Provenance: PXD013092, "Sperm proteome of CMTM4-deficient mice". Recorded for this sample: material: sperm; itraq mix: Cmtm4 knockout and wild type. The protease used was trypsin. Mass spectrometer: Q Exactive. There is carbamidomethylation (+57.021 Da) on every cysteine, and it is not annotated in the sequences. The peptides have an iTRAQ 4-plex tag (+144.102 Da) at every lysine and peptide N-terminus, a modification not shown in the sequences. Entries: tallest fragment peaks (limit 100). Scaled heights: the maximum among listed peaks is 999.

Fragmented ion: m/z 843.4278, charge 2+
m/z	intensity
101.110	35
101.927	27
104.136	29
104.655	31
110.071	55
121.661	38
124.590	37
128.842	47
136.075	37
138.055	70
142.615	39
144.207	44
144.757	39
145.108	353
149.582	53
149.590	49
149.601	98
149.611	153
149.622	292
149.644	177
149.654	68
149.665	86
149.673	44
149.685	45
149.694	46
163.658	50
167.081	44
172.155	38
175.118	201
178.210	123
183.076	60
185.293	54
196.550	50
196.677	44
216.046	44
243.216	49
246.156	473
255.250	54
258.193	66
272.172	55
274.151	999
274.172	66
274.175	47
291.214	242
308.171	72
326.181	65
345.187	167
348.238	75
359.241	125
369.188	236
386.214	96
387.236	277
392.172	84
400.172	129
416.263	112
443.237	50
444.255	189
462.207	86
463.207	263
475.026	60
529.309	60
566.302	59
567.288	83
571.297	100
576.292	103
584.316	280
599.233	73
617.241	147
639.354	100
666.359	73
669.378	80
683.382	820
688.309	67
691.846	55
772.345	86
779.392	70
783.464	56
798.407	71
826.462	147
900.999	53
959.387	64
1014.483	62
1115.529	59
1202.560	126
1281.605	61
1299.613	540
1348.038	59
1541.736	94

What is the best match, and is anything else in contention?
  EIPSTSEDVPTPNR, 99%

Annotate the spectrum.
145.11 cleaved tag | 175.12 y1 | 246.16 a1 | 274.15 b1 | 359.24 a2 | 369.19 y3-NH3 | 386.21 y3 | 387.24 b2 | 566.30 y5-H2O | 567.29 y5-NH3 | 584.32 y5 | 617.24 PSTSED internal | 666.36 y6-NH3 | 683.38 y6 | 798.41 y7 | 1014.48 y9 | 1115.53 y10 | 1202.56 y11 | 1281.61 y12-H2O | 1299.61 y12